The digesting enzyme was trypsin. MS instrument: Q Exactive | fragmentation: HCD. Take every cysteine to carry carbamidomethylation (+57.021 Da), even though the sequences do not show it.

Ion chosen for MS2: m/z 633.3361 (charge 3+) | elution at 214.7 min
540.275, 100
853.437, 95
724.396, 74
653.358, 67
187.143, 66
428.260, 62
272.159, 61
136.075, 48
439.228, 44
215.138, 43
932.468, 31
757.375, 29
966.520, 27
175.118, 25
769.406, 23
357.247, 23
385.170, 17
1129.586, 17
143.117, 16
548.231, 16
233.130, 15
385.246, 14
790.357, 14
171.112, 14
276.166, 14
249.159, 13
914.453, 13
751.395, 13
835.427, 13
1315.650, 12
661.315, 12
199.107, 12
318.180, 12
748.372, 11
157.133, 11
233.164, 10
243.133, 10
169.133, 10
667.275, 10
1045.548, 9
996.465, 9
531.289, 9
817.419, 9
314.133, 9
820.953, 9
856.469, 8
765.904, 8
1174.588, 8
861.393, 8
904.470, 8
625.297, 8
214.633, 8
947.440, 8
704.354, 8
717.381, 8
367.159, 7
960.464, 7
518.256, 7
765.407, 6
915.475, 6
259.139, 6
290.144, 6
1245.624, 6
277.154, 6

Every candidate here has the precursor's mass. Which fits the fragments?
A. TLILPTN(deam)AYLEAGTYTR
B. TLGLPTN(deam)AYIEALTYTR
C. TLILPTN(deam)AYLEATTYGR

B, TLGLPTN(deam)AYIEALTYTR.

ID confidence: 0.95
Annotated peaks: 136.075 immonium Y | 143.117 int. LG-CO | 171.112 int. LG | 175.118 y1+ | 187.143 a2+ | 199.107 int. PT | 215.138 b2+ | 243.133 int. IE | 249.159 int. YI-CO | 259.139 y2-NH3+ | 272.159 b3+ | 276.166 y2+ | 277.154 int. YI | 314.133 int. PTN(deam) | 318.180 y5-H2O++ | 357.247 a4+ | 385.170 int. PTN(deam)A | 385.246 b4+ | 439.228 y3+ | 540.275 y4+ | 548.231 int. PTN(deam)AY | 653.358 y5+ | 661.315 int. PTN(deam)AYI | 724.396 y6+ | 748.372 y13-H2O++ | 751.395 b8-H2O+ | 757.375 y13++ | 769.406 b8+ | 835.427 y7-H2O+ | 853.437 y7+ | 904.470 a9+ | 914.453 b9-H2O+ | 932.468 b9+ | 966.520 y8+ | 1045.548 b10+ | 1129.586 y9+ | 1174.588 b11+ | 1245.624 b12+ | 1315.650 y11+